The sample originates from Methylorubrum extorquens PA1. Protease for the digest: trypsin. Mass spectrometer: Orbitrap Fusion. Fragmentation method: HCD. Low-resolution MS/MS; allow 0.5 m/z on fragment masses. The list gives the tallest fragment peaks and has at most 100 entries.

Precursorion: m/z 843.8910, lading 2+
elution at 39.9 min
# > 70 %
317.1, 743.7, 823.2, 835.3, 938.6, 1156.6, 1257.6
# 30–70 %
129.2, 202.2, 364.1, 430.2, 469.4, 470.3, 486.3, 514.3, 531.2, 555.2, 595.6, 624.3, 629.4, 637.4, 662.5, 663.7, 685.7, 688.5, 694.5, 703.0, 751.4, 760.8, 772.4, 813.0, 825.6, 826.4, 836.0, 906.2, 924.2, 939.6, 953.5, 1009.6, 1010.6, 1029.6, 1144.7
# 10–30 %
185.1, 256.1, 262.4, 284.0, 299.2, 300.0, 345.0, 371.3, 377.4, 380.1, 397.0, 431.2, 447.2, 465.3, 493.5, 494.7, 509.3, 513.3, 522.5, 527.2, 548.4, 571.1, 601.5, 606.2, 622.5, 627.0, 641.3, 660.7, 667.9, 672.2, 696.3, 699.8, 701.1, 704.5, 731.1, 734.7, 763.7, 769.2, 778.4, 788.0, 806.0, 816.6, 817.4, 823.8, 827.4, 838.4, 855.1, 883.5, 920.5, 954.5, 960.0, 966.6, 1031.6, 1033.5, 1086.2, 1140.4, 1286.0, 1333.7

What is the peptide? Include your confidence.
NSDLTFADADYNRGK
Match probability: 99%

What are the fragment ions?
y5 (637.4); y7 (823.2); y8 (938.6); y9 (1009.6); y10 (1156.6); y11 (1257.6); y11^2 (629.4); b2 (202.2); b3 (317.1); b4 (430.2); b5 (531.2); y1-H2O (129.2); y8-H2O (920.5); b2-NH3 (185.1); b3-H2O (299.2); b5-H2O (513.3); b5-NH3 (514.3); b10-NH3 (1033.5); p-H2O^2 (835.3); y8 13C (939.6)

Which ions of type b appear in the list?
b2, b3, b4 and b5.

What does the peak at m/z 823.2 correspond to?
The m/z 823.2 peak is y7, meaning the last 7 residues (ADYNRGK), charge 1+.

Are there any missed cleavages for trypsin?
No cut occurred after R13, so the count is 1.